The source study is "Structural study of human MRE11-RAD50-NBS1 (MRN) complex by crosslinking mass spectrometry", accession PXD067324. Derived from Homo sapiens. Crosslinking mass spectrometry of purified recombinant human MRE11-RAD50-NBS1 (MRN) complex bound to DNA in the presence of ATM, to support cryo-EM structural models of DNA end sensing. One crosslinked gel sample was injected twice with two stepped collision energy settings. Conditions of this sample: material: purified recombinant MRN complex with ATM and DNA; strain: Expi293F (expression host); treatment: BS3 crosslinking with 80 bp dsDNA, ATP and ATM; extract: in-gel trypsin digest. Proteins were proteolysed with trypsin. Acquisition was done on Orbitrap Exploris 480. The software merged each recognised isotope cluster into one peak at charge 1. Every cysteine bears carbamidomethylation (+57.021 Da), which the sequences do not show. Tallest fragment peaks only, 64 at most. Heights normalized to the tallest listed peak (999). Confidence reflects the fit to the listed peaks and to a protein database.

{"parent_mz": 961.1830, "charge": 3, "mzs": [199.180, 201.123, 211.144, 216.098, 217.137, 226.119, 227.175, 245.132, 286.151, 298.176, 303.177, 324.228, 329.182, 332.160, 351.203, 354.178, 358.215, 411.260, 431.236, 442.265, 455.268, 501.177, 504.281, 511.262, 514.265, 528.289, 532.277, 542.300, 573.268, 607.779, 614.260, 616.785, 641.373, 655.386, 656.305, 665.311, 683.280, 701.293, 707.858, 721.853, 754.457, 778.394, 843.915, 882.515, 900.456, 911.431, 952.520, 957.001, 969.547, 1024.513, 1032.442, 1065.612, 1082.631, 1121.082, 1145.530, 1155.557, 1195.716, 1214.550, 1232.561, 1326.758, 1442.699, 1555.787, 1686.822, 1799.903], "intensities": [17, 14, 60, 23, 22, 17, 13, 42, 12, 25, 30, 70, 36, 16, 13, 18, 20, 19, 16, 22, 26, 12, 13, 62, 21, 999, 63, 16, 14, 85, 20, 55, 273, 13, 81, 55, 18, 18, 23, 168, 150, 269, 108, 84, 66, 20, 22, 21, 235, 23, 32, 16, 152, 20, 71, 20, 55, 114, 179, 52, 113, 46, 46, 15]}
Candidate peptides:
#1 YPASLPNCELSPLLMILSQLLPQQR	likely
#2 PYASLPNCELSPLLMILSQLLPQQR	unlikely
Two adjacent residues could be the other way round.
Fragment assignments, assuming the first: y2 at 303.177, y3 at 431.236, y4 at 528.289, y5 at 641.373, y6 at 754.457, y7 at 882.515, y8 at 969.547, y9 at 1082.631, y10 at 1195.716, y11 at 1326.758, b3 at 332.160, b5 at 532.277, b9 at 1032.442, b10 at 1145.530, b11 at 1232.561, b13 at 1442.699, b14 at 1555.787, b15 at 1686.822, b16 at 1799.903, y2-NH3 at 286.151, y4-NH3 at 511.262, y8-NH3 at 952.520, y9-NH3 at 1065.612, b5-H2O at 514.265, b11-H2O at 1214.550, a5 at 504.281, int(LL-CO) at 199.180, int(SL) at 201.123, int(LP) at 211.144, int(SQ) at 216.098, int(LM-CO) at 217.137, int(PQ) at 226.119, int(LL) at 227.175, int(LM) at 245.132, int(SLP) at 298.176, int(PLL) at 324.228, int(LSQ) at 329.182, int(PQQ) at 354.178, int(LLM) at 358.215, int(LSPL) at 411.260, int(ILSQ) at 442.265, int(PLLM) at 455.268, int(PNCE) at 501.177, int(PNCEL) at 614.260, int(PNCELS) at 701.293